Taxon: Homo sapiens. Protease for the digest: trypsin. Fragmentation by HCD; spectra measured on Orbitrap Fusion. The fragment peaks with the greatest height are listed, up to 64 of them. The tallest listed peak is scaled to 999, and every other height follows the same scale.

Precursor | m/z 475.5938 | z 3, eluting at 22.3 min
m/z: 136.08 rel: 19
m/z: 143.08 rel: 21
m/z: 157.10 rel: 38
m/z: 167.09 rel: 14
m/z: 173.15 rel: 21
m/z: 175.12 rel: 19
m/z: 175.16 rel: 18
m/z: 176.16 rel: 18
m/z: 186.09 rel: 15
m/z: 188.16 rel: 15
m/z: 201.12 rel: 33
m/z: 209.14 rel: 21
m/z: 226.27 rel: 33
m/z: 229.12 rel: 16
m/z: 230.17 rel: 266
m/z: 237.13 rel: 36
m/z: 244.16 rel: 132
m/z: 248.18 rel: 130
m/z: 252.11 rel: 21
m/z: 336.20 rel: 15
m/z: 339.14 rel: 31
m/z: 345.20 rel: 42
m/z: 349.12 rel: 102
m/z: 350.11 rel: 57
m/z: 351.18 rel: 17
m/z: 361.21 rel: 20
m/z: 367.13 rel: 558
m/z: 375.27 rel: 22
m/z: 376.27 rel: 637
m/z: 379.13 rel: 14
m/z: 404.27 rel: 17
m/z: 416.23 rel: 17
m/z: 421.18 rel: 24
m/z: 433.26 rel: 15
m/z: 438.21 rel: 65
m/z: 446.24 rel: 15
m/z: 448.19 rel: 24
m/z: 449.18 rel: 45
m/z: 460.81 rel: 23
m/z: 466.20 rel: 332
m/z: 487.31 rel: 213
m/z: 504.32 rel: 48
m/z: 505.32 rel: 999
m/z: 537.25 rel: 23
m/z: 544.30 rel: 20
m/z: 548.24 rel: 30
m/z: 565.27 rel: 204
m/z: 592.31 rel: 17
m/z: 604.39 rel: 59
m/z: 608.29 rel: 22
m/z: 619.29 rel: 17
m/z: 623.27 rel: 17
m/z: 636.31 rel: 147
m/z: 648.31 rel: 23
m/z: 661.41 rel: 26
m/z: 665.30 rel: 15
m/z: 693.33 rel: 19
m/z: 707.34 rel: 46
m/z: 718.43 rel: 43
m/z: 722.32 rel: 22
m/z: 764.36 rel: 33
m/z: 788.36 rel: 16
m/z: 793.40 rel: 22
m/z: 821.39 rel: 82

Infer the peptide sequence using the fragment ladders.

Precursor record: m/z 475.5938 | charge 3+ | neutral mass 1423.760 Da.

y ladder, read from the C-terminal end, beginning with water plus a proton (19.018):
y1 376.27: +357.25 = K(+229.16)
y2 505.32: +129.05 = E
y3 604.39: +99.07 = V
y4 661.41: +57.02 = G
y5 718.43: +57.02 = G
Gap between the last y ion and the whole peptide (MH+): 706.34 = an unread stretch

b-ion series, N-terminus onward, starting at 1.007 (a proton):
b 367.13: +366.12 = an unread stretch
b 466.20: +99.07 = V
b 565.27: +99.07 = V
b 636.31: +71.04 = A
b 707.34: +71.03 = A
b 821.39: +114.05 = maybe N, or G + G
Gap from the last b ion to MH+ - H2O: 585.37 = an unread stretch

That gives <gap 366.12>VVAAGGVEK[TMT6plex]; these steps do not settle the rest.

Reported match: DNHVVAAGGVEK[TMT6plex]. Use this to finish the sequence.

- DNH: calculated 366.129, observed 366.12
Total: 1423.762 Da calculated, 1423.760 Da from the precursor.

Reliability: 0.99
What each peak is: AA internal = 143.08 | GV internal = 157.10 | AGG internal = 186.09 | VE-CO internal = 201.12 | HV-CO internal = 209.14 | VE internal = 229.12 | cleaved tag = 230.17 | HV internal = 237.13 | y2-H2O++ = 244.16 | NH internal = 252.11 | HVV internal = 336.20 | a3 = 339.14 | b3-H2O = 349.12 | b3-NH3 = 350.11 | NHV internal = 351.18 | b3 = 367.13 | y1 = 376.27 | a4 = 438.21 | b4-H2O = 448.19 | b4-NH3 = 449.18 | b4 = 466.20 | y2-H2O = 487.31 | y2 = 505.32 | b5-NH3 = 548.24 | b5 = 565.27 | y3 = 604.39 | b6-NH3 = 619.29 | b6 = 636.31 | y4 = 661.41 | b7 = 707.34 | y5 = 718.43 | a9 = 793.40 | b9 = 821.39